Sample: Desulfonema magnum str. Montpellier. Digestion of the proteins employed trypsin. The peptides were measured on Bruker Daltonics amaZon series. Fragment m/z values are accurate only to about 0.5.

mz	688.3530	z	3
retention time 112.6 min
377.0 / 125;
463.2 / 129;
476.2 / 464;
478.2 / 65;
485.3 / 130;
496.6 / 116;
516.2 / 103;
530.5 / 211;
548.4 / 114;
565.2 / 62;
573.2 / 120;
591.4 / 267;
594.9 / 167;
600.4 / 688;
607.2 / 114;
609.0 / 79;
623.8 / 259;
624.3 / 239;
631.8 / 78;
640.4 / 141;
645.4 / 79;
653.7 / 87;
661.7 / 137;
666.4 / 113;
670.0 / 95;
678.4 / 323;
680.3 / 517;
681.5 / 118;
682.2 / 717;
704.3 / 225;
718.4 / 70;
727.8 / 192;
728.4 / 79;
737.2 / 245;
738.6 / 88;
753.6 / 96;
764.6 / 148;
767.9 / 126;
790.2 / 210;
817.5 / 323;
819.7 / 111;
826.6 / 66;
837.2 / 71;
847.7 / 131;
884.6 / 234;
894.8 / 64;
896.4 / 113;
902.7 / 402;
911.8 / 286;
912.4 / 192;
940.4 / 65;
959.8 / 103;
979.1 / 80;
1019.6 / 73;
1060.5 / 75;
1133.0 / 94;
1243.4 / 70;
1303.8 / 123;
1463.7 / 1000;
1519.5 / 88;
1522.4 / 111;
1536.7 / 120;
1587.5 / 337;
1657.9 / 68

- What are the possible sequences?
  LKQDDC[Carbamidomethyl]KDGWLLDGFPR
Estimated confidence: confident, 99%

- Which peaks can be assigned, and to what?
    476.2 y4
  591.4 y5
  704.3 y6
  817.5 y7
  1303.8 y11
  1463.7 y12
  790.2 y13 2+
  847.7 y14 2+
  565.2 y14 3+
  911.8 y15 2+
  485.3 b4
  600.4 b5
  623.8 b10 2+
  680.3 b11 2+
  737.2 b12 2+
  1587.5 b13
  896.4 b15 2+
  573.2 y5-H2O
  727.8 b12-H2O 2+
  682.2 precursor-H2O 3+

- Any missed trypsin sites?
  The missed-cleavage count is 2, with no cut after K2 and K7.

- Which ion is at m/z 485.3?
  Peak at m/z 485.3, assigned b4: the first 4 residues (LKQD), charge 1+.

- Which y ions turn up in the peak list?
  y4, y5, y6, y7, y11, y12, y13, y14 and y15.